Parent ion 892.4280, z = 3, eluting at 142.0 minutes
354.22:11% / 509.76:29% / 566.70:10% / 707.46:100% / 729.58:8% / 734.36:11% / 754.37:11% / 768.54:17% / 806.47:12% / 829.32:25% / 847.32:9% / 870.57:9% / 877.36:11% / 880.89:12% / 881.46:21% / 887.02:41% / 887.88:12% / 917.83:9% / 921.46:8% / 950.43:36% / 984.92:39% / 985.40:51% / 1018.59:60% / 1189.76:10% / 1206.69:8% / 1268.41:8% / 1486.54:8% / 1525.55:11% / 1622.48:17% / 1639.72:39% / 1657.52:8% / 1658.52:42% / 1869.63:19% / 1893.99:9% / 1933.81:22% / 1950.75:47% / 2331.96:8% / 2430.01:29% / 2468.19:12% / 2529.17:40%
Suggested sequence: EKYGADNVFDFSLGNPDVPPPAVVK, 90%
PTMs: none | Calculated mass: 2674.3279 Da | Precursor error: -24.5 ppm | Bond coverage: 9 of 24 | Organism: Desulfobacula toluolica | Measured neutral mass: 2674.262 Da | Residues whose order the peaks leave open: E1-V8, F9-L13, P19-V23
Fragment ions: y_7 707.46; y_10 1018.59; b_18++ 985.40; b_18-H2O 1950.75; b_24 2529.17; b_15-H2O 1639.72; y_10++ 509.76; b_23 2430.01; b_15++ 829.32; y_8 806.47; b_8 877.36; y_7++ 354.22; y_12 1189.76; y_11++ 566.70; b_13 1486.54; b_23-H2O++ 1206.69; y_9 921.46

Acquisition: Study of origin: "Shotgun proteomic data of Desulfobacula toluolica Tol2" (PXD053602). Source species: Desulfobacula toluolica Tol2. Conditions of this sample: strain: Tol2; material: cells. Enzymatic digestion was performed using trypsin. For these measurements the instrument was Bruker Daltonics amaZon series. Low-resolution MS/MS; allow 0.5 m/z on fragment masses.